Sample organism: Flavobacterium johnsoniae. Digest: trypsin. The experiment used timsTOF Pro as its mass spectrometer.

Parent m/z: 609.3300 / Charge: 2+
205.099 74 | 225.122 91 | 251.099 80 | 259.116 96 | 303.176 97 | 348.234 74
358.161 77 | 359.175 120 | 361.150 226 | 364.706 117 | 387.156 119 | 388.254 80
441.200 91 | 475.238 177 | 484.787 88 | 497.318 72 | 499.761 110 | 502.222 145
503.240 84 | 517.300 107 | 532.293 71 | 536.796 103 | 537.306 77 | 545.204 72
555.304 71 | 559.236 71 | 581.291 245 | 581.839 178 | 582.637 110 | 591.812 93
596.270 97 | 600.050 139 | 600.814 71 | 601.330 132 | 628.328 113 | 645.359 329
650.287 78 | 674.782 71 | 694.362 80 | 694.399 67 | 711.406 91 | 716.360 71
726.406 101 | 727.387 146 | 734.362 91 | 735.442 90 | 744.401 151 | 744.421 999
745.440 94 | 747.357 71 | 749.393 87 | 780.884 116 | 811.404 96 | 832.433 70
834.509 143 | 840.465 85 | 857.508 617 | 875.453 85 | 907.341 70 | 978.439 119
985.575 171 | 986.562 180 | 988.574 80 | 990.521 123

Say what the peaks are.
[(205.099, "a2"), (361.150, "b3"), (388.254, "y3"), (517.300, "y4"), (555.304, "b5-18"), (600.814, "parent-17(2+)"), (628.328, "y5-17"), (645.359, "y5"), (726.406, "y6-18"), (727.387, "y6-17"), (744.421, "y6"), (857.508, "y7"), (985.575, "y8")]

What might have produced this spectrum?
TMQIVQELQK
Certainty: 0.99

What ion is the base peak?
It is y6 at m/z 744.421: the last 6 residues (VQELQK), charge 1+.